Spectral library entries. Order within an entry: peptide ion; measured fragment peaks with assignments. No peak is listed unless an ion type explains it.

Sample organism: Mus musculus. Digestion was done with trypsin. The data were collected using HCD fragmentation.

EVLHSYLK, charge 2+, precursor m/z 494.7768
110.072	273	immonium H
129.102	654	y1-H2O
130.086	738	y1-NH3
147.113	346	y1
201.123	999	a2
229.118	338	b2
324.179	238	y5++
501.246	303	int(LHSY)
510.294	324	y4
548.281	198	b5-H2O
647.352	569	y5
760.435	312	y6
Assignment confidence: 98%

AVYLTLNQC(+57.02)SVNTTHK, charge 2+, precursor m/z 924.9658
110.072	61	immonium H
136.076	999	immonium Y
143.118	67	a2
171.113	182	b2
187.145	63	int(LT-CO)
215.140	71	int(LT)
249.160	157	int(YL-CO)
266.161	67	y2-H2O
277.155	178	int(YL)
284.171	171	y2
329.184	49	int(TLN)
334.176	791	b3
360.192	280	int(YLT-H2O)
378.201	80	int(YLT)
385.218	136	y3
447.261	135	b4
486.267	61	y4
530.298	239	b5-H2O
548.309	72	b5
582.299	59	y5-H2O
600.312	202	y5
643.379	48	b6-H2O
699.377	67	y6
786.410	199	y7
946.438	311	y8
1057.475	213	y9-NH3
1074.497	83	y9
1170.534	82	y10-H2O
1171.526	154	y10-NH3
1188.544	594	y10
1301.633	298	y11
1385.659	67	y12-NH3
1402.674	421	y12
1515.763	83	y13
Assignment confidence: 99%

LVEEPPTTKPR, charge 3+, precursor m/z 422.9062
185.165	772	a2
199.108	48	int(PT)
201.123	61	int(VE-CO)
213.160	182	b2
229.118	164	int(VE)
231.098	170	int(EE-CO)
259.093	135	int(EE)
272.172	66	y2
350.212	355	y6++
398.738	999	y7++
400.266	54	y3
501.314	181	y4
602.364	221	y5
681.404	47	y6-H2O
699.415	626	y6
796.467	614	y7
Assignment confidence: 99%

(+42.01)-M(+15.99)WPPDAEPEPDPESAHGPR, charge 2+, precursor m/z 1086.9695
159.092	406	immonium W
190.053	187	b1
284.140	43	int(WP)
310.139	232	int(PPD)
329.194	57	y3
348.138	37	a2
376.132	187	b2
381.177	233	int(PPDA)
496.219	48	int(WPPD)
510.220	679	int(PPDAE)
850.417	999	y8
890.401	61	y17-H2O++
899.406	653	y17++
1062.498	329	y10
1288.591	730	y12
1417.634	45	y13
1488.668	61	y14
1700.751	231	y16
1797.811	116	y17
Assignment confidence: 99%